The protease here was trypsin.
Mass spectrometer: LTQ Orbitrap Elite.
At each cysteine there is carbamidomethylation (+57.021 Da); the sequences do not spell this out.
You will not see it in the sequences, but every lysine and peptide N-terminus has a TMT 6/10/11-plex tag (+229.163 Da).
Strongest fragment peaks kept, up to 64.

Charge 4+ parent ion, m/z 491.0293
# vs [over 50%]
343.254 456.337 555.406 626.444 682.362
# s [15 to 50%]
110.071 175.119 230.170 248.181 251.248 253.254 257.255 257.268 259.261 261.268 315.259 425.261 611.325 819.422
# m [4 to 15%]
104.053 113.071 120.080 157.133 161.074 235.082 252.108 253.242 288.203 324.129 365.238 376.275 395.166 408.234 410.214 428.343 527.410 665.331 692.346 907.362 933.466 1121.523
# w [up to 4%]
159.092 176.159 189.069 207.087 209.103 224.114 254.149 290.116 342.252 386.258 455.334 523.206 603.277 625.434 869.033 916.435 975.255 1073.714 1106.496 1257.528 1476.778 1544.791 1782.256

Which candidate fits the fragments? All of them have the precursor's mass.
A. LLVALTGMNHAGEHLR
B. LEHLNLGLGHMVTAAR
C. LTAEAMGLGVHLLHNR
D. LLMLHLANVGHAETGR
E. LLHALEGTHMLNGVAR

The answer is A, LLVALTGMNHAGEHLR.

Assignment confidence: confident, 99%
Explained peaks: y1 (175.119); y2 (288.203); y3 (425.261); y5 (611.325); y6 (682.362); y7 (819.422); y7²⁺ (410.214); y8 (933.466); y10 (1121.523); b1 (343.254); b2 (456.337); b3 (555.406); b4 (626.444); y3-NH3 (408.234); y6-NH3 (665.331); y8-NH3 (916.435); y11-NH3²⁺ (603.277); a1 (315.259); a2 (428.343); a3 (527.410); internal GM-CO (161.074); internal GM (189.069); internal HA (209.103); internal NH-CO (224.114); internal NH (252.108); internal TGM (290.116); internal GEH (324.129); internal HAGE (395.166); immonium M (104.053); immonium H (110.071); intact tag (230.170)